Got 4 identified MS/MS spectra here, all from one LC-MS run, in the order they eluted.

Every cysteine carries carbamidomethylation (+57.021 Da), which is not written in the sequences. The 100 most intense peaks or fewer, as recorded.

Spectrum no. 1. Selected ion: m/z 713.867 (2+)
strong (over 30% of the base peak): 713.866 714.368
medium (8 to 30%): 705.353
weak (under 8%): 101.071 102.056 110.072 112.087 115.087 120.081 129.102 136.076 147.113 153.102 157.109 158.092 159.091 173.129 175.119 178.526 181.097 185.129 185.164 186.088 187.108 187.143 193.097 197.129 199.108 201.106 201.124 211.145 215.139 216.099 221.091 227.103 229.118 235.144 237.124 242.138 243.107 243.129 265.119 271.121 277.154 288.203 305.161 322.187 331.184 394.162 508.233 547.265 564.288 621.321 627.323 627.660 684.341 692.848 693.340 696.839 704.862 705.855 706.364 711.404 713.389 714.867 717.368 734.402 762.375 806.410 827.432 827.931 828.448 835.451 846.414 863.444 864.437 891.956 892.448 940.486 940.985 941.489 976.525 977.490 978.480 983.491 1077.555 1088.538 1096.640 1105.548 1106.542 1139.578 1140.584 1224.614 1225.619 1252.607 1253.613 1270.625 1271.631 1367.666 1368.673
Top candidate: RMYGLLENQFR (almost certain, 99%)
Elemental formula: C63H99N19O17S; Matched intensity: 83%; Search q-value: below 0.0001; From protein: Small ribosomal subunit protein uS4A (rpsD1, Q1D749); Neutral mass: 1425.719 Da; Residues the ladder does not order: none
Fragment assignments:
ion	m/z
imm. Q	101.07
imm. E	102.06
imm. R-17	112.09
imm. F	120.08
imm. Y	136.08
y1-18	157.11
y1-17	158.09
y1	175.12
int YG-28	193.10
int YG	221.09
int NQ	243.11
b2-17	271.12
y2-17	305.16
y2	322.19
b4	508.23
y4-17	547.27
y4	564.29
b5	621.32
y5	693.34
prec-18(2+)	704.86
prec-17(2+)	705.35
prec-17(2+) iso1	705.86
prec(2+)	713.87
prec(2+) iso1	714.37
prec(2+) iso2	714.87
b6-17	717.37
b6	734.40
y6	806.41
a7	835.45
b7-17	846.41
b7	863.44
y8	976.53
b8	977.49
a9	1077.56
b9	1105.55
b9 iso1	1106.54
y9	1139.58
y9 iso1	1140.58
a10	1224.61
a10 iso1	1225.62
b10	1252.61
b10 iso1	1253.61
y10	1270.63
y10 iso1	1271.63

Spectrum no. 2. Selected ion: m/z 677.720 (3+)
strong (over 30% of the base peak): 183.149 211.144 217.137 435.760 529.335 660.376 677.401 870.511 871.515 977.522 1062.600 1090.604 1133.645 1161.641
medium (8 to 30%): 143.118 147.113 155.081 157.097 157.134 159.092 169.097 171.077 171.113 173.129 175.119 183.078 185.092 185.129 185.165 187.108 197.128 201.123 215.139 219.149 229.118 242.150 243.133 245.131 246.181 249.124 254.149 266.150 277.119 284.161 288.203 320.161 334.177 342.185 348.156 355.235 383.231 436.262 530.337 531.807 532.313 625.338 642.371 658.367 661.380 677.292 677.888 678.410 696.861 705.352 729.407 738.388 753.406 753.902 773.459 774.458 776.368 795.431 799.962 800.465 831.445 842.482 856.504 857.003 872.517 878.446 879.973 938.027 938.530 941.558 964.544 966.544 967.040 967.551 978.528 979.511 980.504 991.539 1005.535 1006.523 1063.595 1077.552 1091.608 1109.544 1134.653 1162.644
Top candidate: VGYLARPYGLAPIMPSVVK (almost certain, 99%)
Elemental formula: C96H155N23O23S; Matched intensity: 54%; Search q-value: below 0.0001; From protein: Lipid A deacylase LpxR family protein (MXAN_3807, Q1D5T4); Neutral mass: 2030.138 Da; Residues the ladder does not order: A5-R6, P7-G9, I13-M14, P15-S16
Fragment assignments:
ion	m/z
y1	147.11
b2	157.10
y3(2+)	173.13
int GLA	242.15
y2	246.18
int PSV-18	266.15
int PSV	284.16
b3	320.16
int GYL	334.18
int PIM	342.19
int PSVV	383.23
y8(2+)	435.76
y8(2+) iso1	436.26
y5	529.34
y5 iso1	530.34
int PIMPSV	625.34
b6-18	642.37
b6	660.38
b6 iso1	661.38
y7	773.46
y7 iso1	774.46
y15(2+)	799.96
y15(2+) iso1	800.47
y16(2+)	856.50
y16(2+) iso1	857.00
y8	870.51
y8 iso1	871.52
y8 iso2	872.52
y17(2+)	938.03
y17(2+) iso1	938.53
y9	941.56
y18(2+)	966.54
y18(2+) iso1	967.04
b9	977.52
b9 iso1	978.53
b10	1090.60
b10 iso1	1091.61
a11	1133.65
a11 iso1	1134.65
b11	1161.64
b11 iso1	1162.64

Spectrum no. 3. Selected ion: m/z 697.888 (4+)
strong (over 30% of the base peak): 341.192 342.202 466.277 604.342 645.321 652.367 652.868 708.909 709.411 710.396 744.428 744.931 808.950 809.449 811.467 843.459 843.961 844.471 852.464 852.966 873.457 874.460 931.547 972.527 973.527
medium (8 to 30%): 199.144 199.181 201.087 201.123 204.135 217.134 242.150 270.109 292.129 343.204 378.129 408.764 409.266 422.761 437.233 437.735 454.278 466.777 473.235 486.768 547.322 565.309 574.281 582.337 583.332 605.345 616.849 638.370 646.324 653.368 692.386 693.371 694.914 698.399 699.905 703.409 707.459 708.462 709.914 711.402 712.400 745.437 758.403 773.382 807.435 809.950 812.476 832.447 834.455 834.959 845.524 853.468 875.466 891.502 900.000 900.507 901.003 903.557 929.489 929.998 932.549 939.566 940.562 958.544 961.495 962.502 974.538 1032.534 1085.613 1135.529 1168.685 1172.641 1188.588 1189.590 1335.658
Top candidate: LQVRPLHSPFGALAESIVYQQLHGK (almost certain, 99%)
Elemental formula: C128H202N36O34; Matched intensity: 68%; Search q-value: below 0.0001; From protein: DNA-3-methyladenine glycosylase II (MXAN_1556, Q1DC15); Neutral mass: 2787.523 Da; Residues the ladder does not order: L1-Q2, V3-L6, P9-F10, G24-K25
Fragment assignments:
ion	m/z
int AE	201.09
int SI	201.12
y2	204.14
b2	242.15
int YQ	292.13
y3	341.19
b7(2+)	422.76
y7(2+)	437.23
y7(2+) iso1	437.74
y4	454.28
b8(2+)	466.28
b8(2+) iso1	466.78
y8(2+)	486.77
y5-17	565.31
y5	582.34
b11(2+)	616.85
b12(2+)	652.37
b12(2+) iso1	652.87
b12(2+) iso2	653.37
b13-18(2+)	699.91
b6	707.46
b6 iso1	708.46
b13(2+)	708.91
b13(2+) iso1	709.41
b13(2+) iso2	709.91
y6	710.40
y6 iso1	711.40
b14(2+)	744.43
b14(2+) iso1	744.93
b14(2+) iso2	745.44
y15(2+)	807.44
b15(2+)	808.95
b15(2+) iso1	809.45
b15(2+) iso2	809.95
b16-18(2+)	843.46
b16-18(2+) iso1	843.96
b16(2+)	852.46
b16(2+) iso1	852.97
b16(2+) iso2	853.47
y7	873.46
y7 iso1	874.46
y7 iso2	875.47
b17-18(2+)	900.00
b17-18(2+) iso1	900.51
b17-18(2+) iso2	901.00
a8	903.56
y17(2+)	929.49
y17(2+) iso1	930.00
b8	931.55
b8 iso1	932.55
b18(2+)	958.54
y8	972.53
y8 iso1	973.53
y8 iso2	974.54
y19-18(2+)	1032.53
y9	1085.61
y10	1172.64
Likely co-fragmented peptide: KGLLDAGGVFDDFIATGGPDK (3+, m/z 698.36): y5 473.24, y6 574.28, y7 645.32, b8 712.40, y8 758.40, b9 811.47, y11 1135.53, b12 1188.59, b13 1335.66

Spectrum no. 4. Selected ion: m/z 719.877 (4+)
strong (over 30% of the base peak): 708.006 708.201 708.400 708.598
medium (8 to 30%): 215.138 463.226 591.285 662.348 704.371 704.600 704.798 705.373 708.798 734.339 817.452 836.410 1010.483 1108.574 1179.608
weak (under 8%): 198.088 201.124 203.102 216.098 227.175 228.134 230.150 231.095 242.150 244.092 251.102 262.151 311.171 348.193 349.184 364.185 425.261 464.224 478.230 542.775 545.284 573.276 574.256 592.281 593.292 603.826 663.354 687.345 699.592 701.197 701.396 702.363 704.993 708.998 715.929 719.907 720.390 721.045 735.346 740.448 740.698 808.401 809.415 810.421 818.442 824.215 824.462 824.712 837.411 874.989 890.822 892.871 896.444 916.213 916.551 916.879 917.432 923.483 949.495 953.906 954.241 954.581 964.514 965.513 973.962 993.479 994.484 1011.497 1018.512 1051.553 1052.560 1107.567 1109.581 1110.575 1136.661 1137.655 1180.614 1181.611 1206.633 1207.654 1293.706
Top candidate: KTPPPADELSAVQSYLAGSFLLQNSSR (almost certain, 99%)
Elemental formula: C127H202N34O42; Matched intensity: 30%; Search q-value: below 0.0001; From protein: Peptidase, M16 (Pitrilysin) family (MXAN_1624, Q1DBU7); Neutral mass: 2875.479 Da; Residues the ladder does not order: K1-T2, P3-E8, S10-A11, Q13-L16, S26-R27
Fragment assignments:
ion	m/z
int AGS-18	198.09
int AGS	216.10
b2	230.15
int LAG	242.15
y2	262.15
int YLA	348.19
y3	349.18
int SYL	364.19
y4	463.23
int VQSY	478.23
b11-18(2+)	545.28
y5-18	573.28
y5-17	574.26
y5	591.29
b12(2+)	603.83
y6-17	687.35
b14-18(2+)	702.36
y6	704.37
y7	817.45
b8	836.41
b8 iso1	837.41
b9	949.50
y8	964.51
y8 iso1	965.51
b10-18	1018.51
y9	1051.55
y9 iso1	1052.56
b11	1107.57
y10	1108.57
y10 iso1	1109.58
y10 iso2	1110.58
y11	1179.61
y11 iso1	1180.61
y11 iso2	1181.61
b12	1206.63
b23(2+)	1207.65

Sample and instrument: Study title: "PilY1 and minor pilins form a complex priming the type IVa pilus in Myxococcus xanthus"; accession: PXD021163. Taxonomy: Myxococcus xanthus DK 1622. Experimental condition: strain: DK1622 derivative. The enzyme used for digestion was trypsin. The instrument was Q Exactive.